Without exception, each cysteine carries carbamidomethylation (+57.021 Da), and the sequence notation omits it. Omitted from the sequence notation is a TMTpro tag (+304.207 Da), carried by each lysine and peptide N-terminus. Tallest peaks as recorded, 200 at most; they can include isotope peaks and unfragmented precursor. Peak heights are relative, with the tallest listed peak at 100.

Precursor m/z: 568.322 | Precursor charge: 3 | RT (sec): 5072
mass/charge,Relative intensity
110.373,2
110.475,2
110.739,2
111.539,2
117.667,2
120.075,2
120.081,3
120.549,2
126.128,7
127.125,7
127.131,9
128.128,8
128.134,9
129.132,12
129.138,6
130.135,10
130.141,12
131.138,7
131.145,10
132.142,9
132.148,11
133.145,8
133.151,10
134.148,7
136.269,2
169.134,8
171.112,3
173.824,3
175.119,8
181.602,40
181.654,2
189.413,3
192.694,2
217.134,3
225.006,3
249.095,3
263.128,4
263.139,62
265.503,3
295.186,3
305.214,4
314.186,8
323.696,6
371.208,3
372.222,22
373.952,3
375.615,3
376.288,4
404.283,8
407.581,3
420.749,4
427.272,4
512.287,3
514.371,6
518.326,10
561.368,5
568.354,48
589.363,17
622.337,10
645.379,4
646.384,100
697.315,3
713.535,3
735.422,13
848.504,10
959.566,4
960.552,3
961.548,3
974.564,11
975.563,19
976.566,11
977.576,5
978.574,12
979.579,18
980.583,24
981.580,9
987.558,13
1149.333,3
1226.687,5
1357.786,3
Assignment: VGGAGPPFLGSPVPF, probability 0.90
Mods: only the fixed ones | Theoretical neutral mass: 1701.9415 Da | Bond coverage: 6 of 14 | Organism: Mus musculus | Measured neutral mass: 1701.944 Da | Order taken from the database: P6-F8, L9-V13, P14-F15
Fragment matches:
- 120.081: immonium F
- 126.128: reporter ion
- 127.125: reporter ion
- 127.131: reporter ion
- 128.128: reporter ion
- 128.134: reporter ion
- 129.132: reporter ion
- 129.138: reporter ion
- 130.135: reporter ion
- 130.141: reporter ion
- 131.138: reporter ion
- 131.145: reporter ion
- 132.142: reporter ion
- 132.148: reporter ion
- 133.145: reporter ion
- 133.151: reporter ion
- 134.148: reporter ion
- 171.112: internal LG
- 263.139: y2
- 305.214: tag ion
- 376.288: a1
- 404.283: b1
- 512.287: internal PPFLG
- 518.326: b3
- 561.368: a4
- 589.363: b4
- 646.384: b5
- 959.566: a8
- 987.558: b8
- 1226.687: b11-H2O

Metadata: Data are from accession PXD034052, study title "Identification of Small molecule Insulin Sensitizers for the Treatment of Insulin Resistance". The sample derives from Mus musculus. Experimental condition: multiplex: pooled TMTpro-16plex channels of mixed experimental conditions. Proteins were digested with trypsin. Instrument = Orbitrap Eclipse; fragmentation = HCD.